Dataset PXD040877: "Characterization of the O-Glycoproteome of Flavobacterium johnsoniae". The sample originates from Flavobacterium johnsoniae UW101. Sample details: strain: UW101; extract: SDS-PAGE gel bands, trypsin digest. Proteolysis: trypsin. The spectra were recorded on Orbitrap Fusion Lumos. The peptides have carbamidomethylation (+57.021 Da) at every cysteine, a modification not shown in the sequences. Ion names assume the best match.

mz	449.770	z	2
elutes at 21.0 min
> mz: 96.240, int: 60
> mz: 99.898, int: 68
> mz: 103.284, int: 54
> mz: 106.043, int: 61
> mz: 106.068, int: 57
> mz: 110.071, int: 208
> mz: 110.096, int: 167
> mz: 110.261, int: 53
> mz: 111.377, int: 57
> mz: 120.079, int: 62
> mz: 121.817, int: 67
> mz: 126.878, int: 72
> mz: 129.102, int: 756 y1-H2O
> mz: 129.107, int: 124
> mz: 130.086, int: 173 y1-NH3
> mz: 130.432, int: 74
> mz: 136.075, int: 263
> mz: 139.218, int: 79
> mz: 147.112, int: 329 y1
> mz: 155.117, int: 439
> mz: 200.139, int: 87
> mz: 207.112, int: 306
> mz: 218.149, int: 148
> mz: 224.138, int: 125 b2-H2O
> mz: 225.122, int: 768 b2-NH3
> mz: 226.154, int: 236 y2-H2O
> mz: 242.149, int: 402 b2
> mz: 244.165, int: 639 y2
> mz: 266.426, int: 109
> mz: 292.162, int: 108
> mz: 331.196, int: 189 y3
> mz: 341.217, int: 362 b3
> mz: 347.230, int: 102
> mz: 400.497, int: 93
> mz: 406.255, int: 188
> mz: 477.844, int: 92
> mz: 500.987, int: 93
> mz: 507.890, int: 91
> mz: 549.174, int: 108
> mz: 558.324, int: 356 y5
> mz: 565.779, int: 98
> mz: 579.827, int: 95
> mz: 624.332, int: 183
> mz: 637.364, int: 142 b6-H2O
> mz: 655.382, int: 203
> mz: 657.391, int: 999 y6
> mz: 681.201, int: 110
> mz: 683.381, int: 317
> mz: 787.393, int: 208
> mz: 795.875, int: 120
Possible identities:
#1 [+26.0157]-SKVINSPK, 0.90
Mods: an acetaldehyde adduct on the N-terminus | Monoisotopic mass: 897.5284 Da | Explained intensity: 53% | Backbone bonds with an ion: 5 of 7 | Protein's organism: Flavobacterium johnsoniae | Neutral mass: 897.525 Da | Order not shown by the fragments: S1-K2, I4-N5